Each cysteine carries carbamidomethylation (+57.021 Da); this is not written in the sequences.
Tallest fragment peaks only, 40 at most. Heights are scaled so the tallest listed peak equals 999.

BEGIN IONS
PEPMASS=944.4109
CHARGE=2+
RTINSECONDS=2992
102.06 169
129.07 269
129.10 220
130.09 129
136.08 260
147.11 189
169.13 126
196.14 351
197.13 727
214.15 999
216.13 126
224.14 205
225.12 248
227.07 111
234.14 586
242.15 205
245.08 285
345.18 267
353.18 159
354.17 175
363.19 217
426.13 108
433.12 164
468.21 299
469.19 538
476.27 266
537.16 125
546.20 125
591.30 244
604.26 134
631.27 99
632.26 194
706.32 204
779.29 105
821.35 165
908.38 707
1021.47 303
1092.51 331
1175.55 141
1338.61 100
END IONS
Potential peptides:
#1 QIEDYM(ox)ALSDDDLESK (prob. 99%)
PTMs: oxidation on M6
Mass error: -1.0 ppm
Explained intensity: 82%
Backbone bonds with an ion: 11 of 15
Stretches of unproven order: Q1-I2, E3-M6
Fragment matches: 214.15 [a2], 908.38 [y8], 234.14 [y2], 469.19 [b4-NH3], 1092.51 [y10], 1021.47 [y9], 468.21 [b4-H2O], 245.08 [ED internal], 345.18 [y3-H2O], 476.27 [y4], 136.08 [Y immonium], 225.12 [b2-NH3], 591.30 [y5], 129.10 [y1-H2O], 363.19 [y3], 224.14 [b2-H2O], 242.15 [b2], 706.32 [y6], 632.26 [b5-NH3], 147.11 [y1], 354.17 [b3-NH3], 102.06 [E immonium], 821.35 [y7], 433.12 [SDDD internal], 353.18 [b3-H2O], 1175.55 [y11-CH4SO], 130.09 [y1-NH3], 216.13 [y2-H2O], 227.07 [ED-H2O internal], 426.13 [DYM(ox) internal], 779.29 [b6-NH3], 1338.61 [y12-CH4SO], 631.27 [b5-H2O]

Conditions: Biological source: Phaeodactylum tricornutum. Experimental condition: strain: Pt1 CCMP2561; material: cells; time: 7 days. Enzyme used for proteolysis: trypsin. MS2 spectra: HCD, acquired on Q Exactive HF.